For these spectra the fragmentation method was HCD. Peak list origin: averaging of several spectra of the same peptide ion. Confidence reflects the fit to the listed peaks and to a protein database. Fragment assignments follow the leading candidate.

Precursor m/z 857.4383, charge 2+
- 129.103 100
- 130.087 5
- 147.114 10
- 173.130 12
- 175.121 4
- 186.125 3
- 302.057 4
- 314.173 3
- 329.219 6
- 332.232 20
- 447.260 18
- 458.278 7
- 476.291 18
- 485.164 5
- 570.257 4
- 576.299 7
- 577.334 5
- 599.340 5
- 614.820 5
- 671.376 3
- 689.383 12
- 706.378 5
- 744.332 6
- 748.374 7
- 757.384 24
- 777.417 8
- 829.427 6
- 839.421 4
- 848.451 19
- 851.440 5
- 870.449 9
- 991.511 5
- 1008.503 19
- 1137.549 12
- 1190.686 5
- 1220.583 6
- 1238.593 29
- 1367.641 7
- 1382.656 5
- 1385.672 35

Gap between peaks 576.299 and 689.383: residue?
They sit 113.084 apart, and that matches leucine or isoleucine (L/I) (residue mass 113.084).

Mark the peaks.
147.114	y1 +K
332.232	y3 +GK
447.260	y4 +N(deam)
576.299	y5 +E
689.383	y6 +I
1008.503	y9 +GFD
1137.549	y10 +E
1238.593	y11 +T
1385.672	y12 +F
757.384	y13++ +K
329.219	b3 +SLK
476.291	b4 +F
577.334	b5 +T
706.378	b6 +E
1382.656	b12
129.103	y1-H2O
130.087	y1-NH3
671.376	y6-H2O
1220.583	y11-H2O
1367.641	y12-H2O
748.374	y13-H2O++
458.278	b4-H2O
173.130	a2
848.451	precursor-H2O++
186.125	internal-GK

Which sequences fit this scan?
1) SLKFTEGFDIEN(deam)GKK (99%)

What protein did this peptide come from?
Glycerophosphodiester phosphodiesterase, periplasmic (glpQ, P09394), residues 114 to 128.

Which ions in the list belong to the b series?
b3, b4, b5, b6 and b12.

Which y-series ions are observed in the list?
y1, y3, y4, y5, y6, y9, y10, y11, y12 and y13.